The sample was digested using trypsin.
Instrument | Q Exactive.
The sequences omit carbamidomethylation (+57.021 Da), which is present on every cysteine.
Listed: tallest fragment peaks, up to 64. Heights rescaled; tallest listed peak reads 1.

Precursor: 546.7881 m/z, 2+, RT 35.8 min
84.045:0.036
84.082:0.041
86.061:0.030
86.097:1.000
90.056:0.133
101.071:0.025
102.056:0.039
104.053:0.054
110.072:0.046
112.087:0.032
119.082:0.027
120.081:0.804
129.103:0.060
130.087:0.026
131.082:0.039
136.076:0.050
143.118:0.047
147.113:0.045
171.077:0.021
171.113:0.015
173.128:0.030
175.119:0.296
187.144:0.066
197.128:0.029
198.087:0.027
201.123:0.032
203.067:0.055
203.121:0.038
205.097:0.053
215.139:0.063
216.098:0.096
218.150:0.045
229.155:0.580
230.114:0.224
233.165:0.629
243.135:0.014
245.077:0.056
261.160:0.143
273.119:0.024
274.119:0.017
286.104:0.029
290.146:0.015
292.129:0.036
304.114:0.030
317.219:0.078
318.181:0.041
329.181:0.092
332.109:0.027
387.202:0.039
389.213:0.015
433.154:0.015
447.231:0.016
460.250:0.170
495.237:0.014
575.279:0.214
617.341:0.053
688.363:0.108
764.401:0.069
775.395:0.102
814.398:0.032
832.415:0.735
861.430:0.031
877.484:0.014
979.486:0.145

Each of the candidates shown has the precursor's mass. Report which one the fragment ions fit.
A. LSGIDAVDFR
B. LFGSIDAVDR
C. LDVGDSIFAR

LFGSIDAVDR, option B.

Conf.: near certain, 99%
Assignments: immonium L/I = 86.097 | immonium F = 120.081 | y8 = 832.415 | a2 = 233.165 | y1 = 175.119 | y5 = 575.279 | y4 = 460.250 | y9 = 979.486 | b2 = 261.160 | y6 = 688.363 | y7 = 775.395 | int. FG = 205.097 | int. AV-CO = 143.118 | b3 = 318.181 | b4-H2O = 387.202 | int. FGS = 292.129 | y8-H2O = 814.398 | immonium R-NH3 = 112.087 | int. SI = 201.123 | int. SI-CO = 173.128 | y2-NH3 = 273.119 | int. FGS-H2O = 274.119 | y2 = 290.146 | int. AV = 171.113 | y3 = 389.213